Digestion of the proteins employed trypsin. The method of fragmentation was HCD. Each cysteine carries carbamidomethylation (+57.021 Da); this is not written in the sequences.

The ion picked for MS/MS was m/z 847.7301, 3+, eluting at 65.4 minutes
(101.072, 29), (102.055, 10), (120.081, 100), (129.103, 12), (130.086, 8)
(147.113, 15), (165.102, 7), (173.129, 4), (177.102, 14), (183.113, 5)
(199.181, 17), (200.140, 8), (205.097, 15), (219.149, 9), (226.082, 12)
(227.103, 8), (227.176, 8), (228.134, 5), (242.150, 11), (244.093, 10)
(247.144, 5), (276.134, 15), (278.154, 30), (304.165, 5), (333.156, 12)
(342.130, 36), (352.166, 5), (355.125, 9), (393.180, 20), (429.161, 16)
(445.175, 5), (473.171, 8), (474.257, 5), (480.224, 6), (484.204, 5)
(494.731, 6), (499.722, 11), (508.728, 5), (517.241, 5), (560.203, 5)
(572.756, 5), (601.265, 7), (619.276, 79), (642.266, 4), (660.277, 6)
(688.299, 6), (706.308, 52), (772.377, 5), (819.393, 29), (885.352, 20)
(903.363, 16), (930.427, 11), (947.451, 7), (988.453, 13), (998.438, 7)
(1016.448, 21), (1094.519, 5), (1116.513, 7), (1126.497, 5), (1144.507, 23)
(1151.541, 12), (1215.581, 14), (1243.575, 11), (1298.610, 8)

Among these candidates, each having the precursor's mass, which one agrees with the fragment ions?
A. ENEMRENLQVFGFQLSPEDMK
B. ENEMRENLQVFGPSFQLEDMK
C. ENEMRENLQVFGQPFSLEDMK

Option A. Count of matched b and y ions: 18 for A, 14 for B and 14 for C.

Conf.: very high
Annotated peaks:
ion	m/z
Q immonium	101.072
a1	102.055
F immonium	120.081
y1-H2O	129.103
y1-NH3	130.086
y1	147.113
internal FG-CO	177.102
internal NL-CO	200.140
internal FG	205.097
internal VF-CO	219.149
b2-H2O	226.082
internal PE	227.103
internal NL	228.134
internal LQ	242.150
b2	244.093
internal VF	247.144
internal FQ	276.134
y2	278.154
internal VFG	304.165
internal GFQ	333.156
internal PED	342.130
internal FGF	352.166
b3-H2O	355.125
y3	393.180
internal SPED	429.161
internal PEDM	473.171
internal FGFQ	480.224
b8-H2O++	499.722
b8++	508.728
b9++	572.756
y5-H2O	601.265
y5	619.276
b5-H2O	642.266
b5	660.277
y6-H2O	688.299
y6	706.308
y7	819.393
b7-H2O	885.352
b7	903.363
y8-NH3	930.427
y8	947.451
a8	988.453
b8-H2O	998.438
b8	1016.448
y9	1094.519
a9	1116.513
b9-H2O	1126.497
b9	1144.507
y10	1151.541
a10	1215.581
b10	1243.575
y11	1298.610